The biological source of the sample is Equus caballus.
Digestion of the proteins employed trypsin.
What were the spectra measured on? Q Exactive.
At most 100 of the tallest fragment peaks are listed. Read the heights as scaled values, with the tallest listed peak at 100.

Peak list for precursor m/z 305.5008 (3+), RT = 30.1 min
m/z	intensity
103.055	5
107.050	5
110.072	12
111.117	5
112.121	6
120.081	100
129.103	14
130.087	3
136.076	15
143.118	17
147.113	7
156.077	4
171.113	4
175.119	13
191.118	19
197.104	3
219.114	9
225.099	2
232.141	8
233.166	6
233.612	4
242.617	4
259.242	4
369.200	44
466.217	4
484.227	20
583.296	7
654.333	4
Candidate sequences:
- IFAVN(+0.98)HGR | confident
Modified residues: deamidation on N5
Chemical formula: C41H63N13O11
Calculated mass: 913.4770 Da
Mass error: +3.9 ppm
Explained intensity: 78%
Bonds covered: 6 of 7
Protein: Fibronectin (FN1, Q28377)
Residues: 977-984
Organism: Equus caballus
Measured neutral mass: 913.481 Da
Order not shown by the fragments: I1-F2
Fragment assignments:
ion	m/z
immonium F	120.081
y3	369.200
y4	484.227
FA-CO internal	191.118
AV-CO internal	143.118
y1	175.119
immonium H	110.072
FA internal	219.114
y2	232.141
y5	583.296
a2	233.166
y4++	242.617
y4-H2O	466.217
AV internal	171.113
y6	654.333